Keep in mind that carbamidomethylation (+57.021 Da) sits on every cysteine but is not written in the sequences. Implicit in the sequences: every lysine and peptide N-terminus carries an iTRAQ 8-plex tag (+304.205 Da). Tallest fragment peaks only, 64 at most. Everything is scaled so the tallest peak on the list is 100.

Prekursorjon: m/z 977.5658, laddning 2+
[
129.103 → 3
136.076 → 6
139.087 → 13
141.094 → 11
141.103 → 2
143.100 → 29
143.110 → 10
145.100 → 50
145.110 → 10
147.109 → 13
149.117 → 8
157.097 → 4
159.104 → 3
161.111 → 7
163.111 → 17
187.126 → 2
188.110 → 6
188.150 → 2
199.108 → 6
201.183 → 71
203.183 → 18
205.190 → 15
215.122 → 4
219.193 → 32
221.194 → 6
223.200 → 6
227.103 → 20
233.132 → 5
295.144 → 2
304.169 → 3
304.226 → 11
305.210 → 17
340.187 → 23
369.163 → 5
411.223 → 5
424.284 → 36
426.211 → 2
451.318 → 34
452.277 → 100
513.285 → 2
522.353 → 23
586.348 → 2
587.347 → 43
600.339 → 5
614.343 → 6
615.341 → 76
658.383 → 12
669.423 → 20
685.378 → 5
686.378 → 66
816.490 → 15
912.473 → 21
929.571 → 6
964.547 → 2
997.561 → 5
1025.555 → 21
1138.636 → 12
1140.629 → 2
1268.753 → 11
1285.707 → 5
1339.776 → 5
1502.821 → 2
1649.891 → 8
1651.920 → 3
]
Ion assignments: 451.318 y1 +K | 522.353 y2 +A | 669.423 y3 +F | 816.490 y4 +F | 929.571 y5 +L | 586.348 y7++ +EL | 1268.753 y8 +P | 1339.776 y9 +A | 452.277 b1 +F | 615.341 b2 +Y | 686.378 b3 +A | 912.473 b5 +PE | 1025.555 b6 +L | 1138.636 b7 +L | 1285.707 b8 +F | 424.284 a1 | 587.347 a2 | 658.383 a3 | 997.561 a6 | 199.108 PE-CO internal | 227.103 PE internal | 295.144 FF internal | 340.187 PEL internal | 411.223 APEL internal | 600.339 PELLF internal | 136.076 Y immonium | 305.210 whole tag
Possible peptides:
  FYAPELLFFAK (confidence 99%)
Mods: only the fixed ones | Molecular formula: C84[13C]14H144N18[15N]2O21 | Share of listed intensity explained: 60% | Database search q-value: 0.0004 | Protein match: Albumin (ALB, P02768) | Peptide ends: one end was not made by the enzyme | Order not fixed by the main ion series: none

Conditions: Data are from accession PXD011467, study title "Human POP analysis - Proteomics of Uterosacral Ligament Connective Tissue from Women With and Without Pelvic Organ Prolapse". Sampled organism(s): Homo sapiens. Experimental condition: material: uterosacral ligament connective tissue. The peptides result from digestion with trypsin. Note that the instrument was Q Exactive.